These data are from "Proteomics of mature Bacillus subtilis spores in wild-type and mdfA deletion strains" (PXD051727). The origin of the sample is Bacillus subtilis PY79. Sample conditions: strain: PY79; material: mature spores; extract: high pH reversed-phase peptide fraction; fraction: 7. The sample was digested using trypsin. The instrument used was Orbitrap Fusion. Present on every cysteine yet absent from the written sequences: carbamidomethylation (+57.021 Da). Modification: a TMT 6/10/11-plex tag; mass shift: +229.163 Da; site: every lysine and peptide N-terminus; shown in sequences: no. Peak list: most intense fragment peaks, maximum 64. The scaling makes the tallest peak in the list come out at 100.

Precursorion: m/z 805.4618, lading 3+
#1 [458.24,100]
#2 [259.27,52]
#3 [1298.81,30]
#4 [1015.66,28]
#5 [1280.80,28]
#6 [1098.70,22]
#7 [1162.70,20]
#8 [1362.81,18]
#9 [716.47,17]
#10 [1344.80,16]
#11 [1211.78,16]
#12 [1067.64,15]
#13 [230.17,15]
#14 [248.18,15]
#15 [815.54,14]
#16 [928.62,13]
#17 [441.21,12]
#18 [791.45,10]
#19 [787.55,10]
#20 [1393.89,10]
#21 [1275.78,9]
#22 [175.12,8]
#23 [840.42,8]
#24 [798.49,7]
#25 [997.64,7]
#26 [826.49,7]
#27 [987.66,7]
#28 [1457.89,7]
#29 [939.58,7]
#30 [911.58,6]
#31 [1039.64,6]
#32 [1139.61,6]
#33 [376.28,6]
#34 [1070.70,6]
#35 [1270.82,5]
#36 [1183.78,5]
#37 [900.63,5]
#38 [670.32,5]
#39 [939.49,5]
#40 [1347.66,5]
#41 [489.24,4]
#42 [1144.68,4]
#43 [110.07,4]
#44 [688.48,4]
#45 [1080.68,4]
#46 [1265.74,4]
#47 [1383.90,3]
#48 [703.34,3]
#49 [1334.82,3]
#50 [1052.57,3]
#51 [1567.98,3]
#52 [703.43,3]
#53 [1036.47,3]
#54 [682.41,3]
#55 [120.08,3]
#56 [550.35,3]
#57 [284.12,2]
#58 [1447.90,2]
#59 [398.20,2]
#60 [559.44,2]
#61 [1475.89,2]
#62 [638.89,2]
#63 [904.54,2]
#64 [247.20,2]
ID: KEVLSM(+15.99)LSLVGIPDPGER [99%]
Chemical formula: C101[13C]8H186N24[15N]2O32S | Precursor mass error: -0.9 ppm | Backbone bonds with an ion: 12 of 17 | Protein match: Dipeptide transport ATP-binding protein DppD (dppD, P26905) | Location: 131-148 | Neutral mass: 2413.364 Da
Peaks accounted for: 175.12 is y1, 458.24 is y4, 670.32 is y6, 840.42 is y8, 939.49 is y9, 1052.57 is y10, 1139.61 is y11, 716.47 is b2, 815.54 is b3, 928.62 is b4, 1015.66 is b5, 1162.70 is b6, 1275.78 is b7, 1362.81 is b8, 1475.89 is b9, 441.21 is y4-17, 997.64 is b5-18, 1098.70 is b6-64, 1144.68 is b6-18, 1211.78 is b7-64, 1298.81 is b8-64, 1344.80 is b8-18, 1457.89 is b9-18, 1567.98 is b11-64, 559.44 is a1, 688.48 is a2, 787.55 is a3, 900.63 is a4, 987.66 is a5, 1334.82 is a8, 1447.90 is a9, 284.12 is PGE internal, 230.17 is cleaved tag